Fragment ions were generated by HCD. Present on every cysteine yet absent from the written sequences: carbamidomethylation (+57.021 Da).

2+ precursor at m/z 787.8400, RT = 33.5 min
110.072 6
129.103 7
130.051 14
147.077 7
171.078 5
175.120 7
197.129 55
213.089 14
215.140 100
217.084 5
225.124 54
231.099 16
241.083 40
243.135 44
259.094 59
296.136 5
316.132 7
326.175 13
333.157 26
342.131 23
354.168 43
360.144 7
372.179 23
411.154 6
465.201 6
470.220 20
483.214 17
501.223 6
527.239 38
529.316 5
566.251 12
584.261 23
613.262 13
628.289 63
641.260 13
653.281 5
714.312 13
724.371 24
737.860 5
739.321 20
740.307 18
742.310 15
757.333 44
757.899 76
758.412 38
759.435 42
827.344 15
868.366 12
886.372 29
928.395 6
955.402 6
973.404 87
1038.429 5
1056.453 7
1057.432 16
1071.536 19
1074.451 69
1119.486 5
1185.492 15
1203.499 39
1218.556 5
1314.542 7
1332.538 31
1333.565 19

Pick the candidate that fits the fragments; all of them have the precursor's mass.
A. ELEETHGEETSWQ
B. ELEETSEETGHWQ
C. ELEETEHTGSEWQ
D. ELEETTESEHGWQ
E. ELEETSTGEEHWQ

B. Looking at matched b and y ions, we get 10 for A, 14 for B, 10 for C, 11 for D and 11 for E.

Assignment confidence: 99%
Fragment annotation: 110.07 (imm. H) | 130.05 (y1-NH3) | 147.08 (y1) | 213.09 (int ET-H2O) | 215.14 (a2) | 217.08 (int SE) | 225.12 (b2-H2O) | 231.10 (int ET) | 241.08 (int EE-H2O) | 243.14 (b2) | 259.09 (int EE) | 296.14 (int TGH) | 316.13 (y2-NH3) | 333.16 (y2) | 342.13 (int EET-H2O) | 354.17 (b3-H2O) | 360.14 (int EET) | 372.18 (b3) | 470.22 (y3) | 483.21 (b4-H2O) | 501.22 (b4) | 527.24 (y4) | 584.26 (b5-H2O) | 628.29 (y5) | 714.31 (y12-H2O²⁺) | 739.32 (y6-H2O) | 740.31 (y6-NH3) | 757.33 (y6) | 868.37 (y7-H2O) | 886.37 (y7) | 955.40 (y8-H2O) | 973.40 (y8) | 1056.45 (y9-H2O) | 1057.43 (y9-NH3) | 1074.45 (y9) | 1185.49 (y10-H2O) | 1203.50 (y10) | 1314.54 (y11-H2O) | 1332.54 (y11)